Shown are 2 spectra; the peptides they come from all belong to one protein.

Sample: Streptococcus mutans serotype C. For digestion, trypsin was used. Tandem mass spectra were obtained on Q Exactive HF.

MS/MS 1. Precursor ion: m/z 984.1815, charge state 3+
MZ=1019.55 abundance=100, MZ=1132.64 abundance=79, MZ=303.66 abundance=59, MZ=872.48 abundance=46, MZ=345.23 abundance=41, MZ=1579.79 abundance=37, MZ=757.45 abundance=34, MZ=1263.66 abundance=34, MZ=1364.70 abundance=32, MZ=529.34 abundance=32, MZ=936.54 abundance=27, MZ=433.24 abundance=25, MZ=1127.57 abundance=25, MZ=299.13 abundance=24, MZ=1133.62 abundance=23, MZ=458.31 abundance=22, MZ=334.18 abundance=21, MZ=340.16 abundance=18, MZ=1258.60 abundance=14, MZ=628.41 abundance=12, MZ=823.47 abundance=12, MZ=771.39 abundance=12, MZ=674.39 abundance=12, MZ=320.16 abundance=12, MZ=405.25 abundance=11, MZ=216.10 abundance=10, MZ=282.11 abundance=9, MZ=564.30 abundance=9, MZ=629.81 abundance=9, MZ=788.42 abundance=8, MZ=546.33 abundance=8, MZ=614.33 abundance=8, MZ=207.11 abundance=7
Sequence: IGYVLQNPNQMISQTMIFDEVALGLR (prob. 99%)
Matched peaks: y3 = 345.23, y4 = 458.31, y5 = 529.34, y6 = 628.41, y7 = 757.45, y8 = 872.48, y9 = 1019.55, y10 = 1132.64, y11 = 1263.66, y12 = 1364.70, y14 = 1579.79, b3 = 334.18, b4 = 433.24, b5 = 546.33, b6 = 674.39, b7 = 788.42, b10 = 1127.57, b11 = 1258.60, b7-NH3 = 771.39, a4 = 405.25, internal SQ = 216.10, internal GYV = 320.16, internal QNP = 340.16

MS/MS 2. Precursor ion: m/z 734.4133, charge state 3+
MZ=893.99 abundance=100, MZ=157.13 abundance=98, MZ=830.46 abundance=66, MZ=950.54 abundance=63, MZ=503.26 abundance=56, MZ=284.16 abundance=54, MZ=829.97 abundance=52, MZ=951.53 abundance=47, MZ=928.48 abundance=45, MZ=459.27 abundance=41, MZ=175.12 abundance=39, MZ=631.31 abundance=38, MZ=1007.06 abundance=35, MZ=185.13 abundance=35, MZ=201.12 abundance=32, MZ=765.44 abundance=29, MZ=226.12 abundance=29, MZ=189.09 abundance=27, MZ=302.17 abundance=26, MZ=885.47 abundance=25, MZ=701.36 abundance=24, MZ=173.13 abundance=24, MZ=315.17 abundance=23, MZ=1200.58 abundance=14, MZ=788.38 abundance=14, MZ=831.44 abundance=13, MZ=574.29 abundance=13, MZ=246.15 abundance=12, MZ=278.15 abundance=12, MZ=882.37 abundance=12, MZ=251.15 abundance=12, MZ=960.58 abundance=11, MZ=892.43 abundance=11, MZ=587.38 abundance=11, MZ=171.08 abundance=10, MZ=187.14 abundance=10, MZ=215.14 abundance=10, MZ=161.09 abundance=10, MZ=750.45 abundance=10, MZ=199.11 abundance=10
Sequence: TSLLQENGIREPLYVTVLR (prob. 99%)
Matched peaks: y1 = 175.12, y5 = 587.38, y6 = 750.45, y8 = 960.58, y13^2 = 765.44, y14^2 = 829.97, y15^2 = 893.99, y16^2 = 950.54, y17^2 = 1007.06, b2 = 189.09, b3 = 302.17, y15-NH3^2 = 885.47, b2-H2O = 171.08, b3-H2O = 284.16, a2 = 161.09, internal SL-CO = 173.13, internal SL = 201.12, y14^2 M+1 = 830.46

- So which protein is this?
  Putative ABC transporter ATP-binding protein SMU_1934c (sdcBA, Q93D97).

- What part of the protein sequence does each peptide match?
  TSLLQENGIREPLYVTVLR (236-254), IGYVLQNPNQMISQTMIFDEVALGLR (370-395).

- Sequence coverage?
  They cover 8% of the protein, 45 of its 558 residues.